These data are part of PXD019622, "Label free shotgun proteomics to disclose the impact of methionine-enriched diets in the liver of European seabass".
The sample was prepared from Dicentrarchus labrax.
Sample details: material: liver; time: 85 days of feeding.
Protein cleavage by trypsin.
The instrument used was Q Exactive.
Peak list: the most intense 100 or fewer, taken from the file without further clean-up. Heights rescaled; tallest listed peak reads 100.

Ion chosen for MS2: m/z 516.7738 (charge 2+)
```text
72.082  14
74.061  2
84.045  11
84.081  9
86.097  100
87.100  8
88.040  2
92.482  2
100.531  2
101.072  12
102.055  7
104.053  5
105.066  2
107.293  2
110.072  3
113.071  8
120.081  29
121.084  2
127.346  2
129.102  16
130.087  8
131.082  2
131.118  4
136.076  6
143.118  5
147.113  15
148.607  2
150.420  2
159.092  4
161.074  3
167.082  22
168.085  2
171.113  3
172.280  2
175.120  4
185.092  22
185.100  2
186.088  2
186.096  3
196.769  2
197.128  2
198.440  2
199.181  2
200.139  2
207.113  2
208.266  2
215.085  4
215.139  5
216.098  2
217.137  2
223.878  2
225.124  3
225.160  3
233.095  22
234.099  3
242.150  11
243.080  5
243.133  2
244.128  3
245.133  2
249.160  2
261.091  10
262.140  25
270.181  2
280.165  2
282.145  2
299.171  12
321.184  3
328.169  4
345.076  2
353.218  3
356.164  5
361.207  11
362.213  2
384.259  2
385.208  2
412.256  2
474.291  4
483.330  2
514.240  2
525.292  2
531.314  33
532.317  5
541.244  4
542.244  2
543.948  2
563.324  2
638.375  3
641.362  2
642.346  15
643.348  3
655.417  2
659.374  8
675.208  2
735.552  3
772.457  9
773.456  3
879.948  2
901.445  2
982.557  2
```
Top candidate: EMLQGLVDK - very strong, 99%
Chemical formula: C44H77N11O15S
Theoretical neutral mass: 1031.5321 Da
Mass error: +0.9 ppm
Share of listed intensity explained: 67%
Taxon: Dicentrarchus labrax
Residues whose order the peaks leave open: E1-M2
Ion assignments: 72.082 (immonium V), 84.045 (immonium E-H2O), 84.081 (immonium K-NH3), 86.097 (immonium L/I), 87.100 (immonium L/I+i), 88.040 (immonium D), 101.072 (immonium Q), 102.055 (a1), 104.053 (immonium M), 129.102 (y1-H2O), 130.087 (y1-NH3), 143.118 (GL-CO internal), 147.113 (y1), 171.113 (GL internal), 186.088 (QG internal), 217.137 (ML-CO internal), 233.095 (a2), 234.099 (a2+i), 242.150 (LQ internal), 243.080 (b2-H2O), 244.128 (y2-H2O), 245.133 (ML internal), 261.091 (b2), 262.140 (y2), 270.181 (GLV internal), 299.171 (LQG internal), 321.184 (y6-H2O^2), 356.164 (b3-H2O), 361.207 (y3), 362.213 (y3+i), 385.208 (GLVD internal), 412.256 (LQGL internal), 474.291 (y4), 531.314 (y5), 532.317 (y5+i), 541.244 (b5-H2O), 542.244 (b5-H2O+i), 641.362 (y6-H2O), 642.346 (y6-NH3), 643.348 (y6-NH3+i), 659.374 (y6), 772.457 (y7), 773.456 (y7+i)